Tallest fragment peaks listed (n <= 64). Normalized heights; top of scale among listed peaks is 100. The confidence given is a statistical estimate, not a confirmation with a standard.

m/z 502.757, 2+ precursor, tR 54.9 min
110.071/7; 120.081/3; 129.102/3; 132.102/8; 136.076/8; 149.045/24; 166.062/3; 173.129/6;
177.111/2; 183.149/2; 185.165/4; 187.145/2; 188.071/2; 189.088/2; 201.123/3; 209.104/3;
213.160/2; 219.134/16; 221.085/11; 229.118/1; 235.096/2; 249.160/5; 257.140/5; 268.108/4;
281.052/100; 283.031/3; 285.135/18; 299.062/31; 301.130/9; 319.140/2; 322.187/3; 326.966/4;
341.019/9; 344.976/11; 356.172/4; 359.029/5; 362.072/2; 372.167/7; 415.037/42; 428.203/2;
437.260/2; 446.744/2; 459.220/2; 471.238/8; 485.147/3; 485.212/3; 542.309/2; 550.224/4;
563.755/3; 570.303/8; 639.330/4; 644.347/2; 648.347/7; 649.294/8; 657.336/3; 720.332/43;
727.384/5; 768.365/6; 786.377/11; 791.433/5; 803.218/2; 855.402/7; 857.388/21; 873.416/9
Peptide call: YHAVVSESL
Certainty: firm, 99%
Alternative assignments: none
Modifications: none; Calculated mass: 1003.4975 Da; Matched intensity: 21%; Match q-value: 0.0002; Species: Homo sapiens; Order not fixed by the main ion series: Y1-H2
Interpreted peaks: 110.07 = H immonium, 132.10 = y1, 136.08 = Y immonium, 201.12 = y2-H2O, 219.13 = y2, 301.13 = b2, 372.17 = b3, 428.20 = b8-H2O^2, 471.24 = b4, 542.31 = a5, 570.30 = b5, 639.33 = b6-H2O, 657.34 = b6, 768.37 = b7-H2O, 786.38 = b7, 855.40 = b8-H2O, 873.42 = b8

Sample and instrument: Sample organism: Homo sapiens. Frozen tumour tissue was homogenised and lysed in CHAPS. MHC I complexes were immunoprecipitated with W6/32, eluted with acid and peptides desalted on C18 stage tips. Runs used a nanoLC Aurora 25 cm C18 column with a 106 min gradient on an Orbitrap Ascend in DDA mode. A protease was not used on the sample before the peptides were measured. Instrument used: Orbitrap Ascend.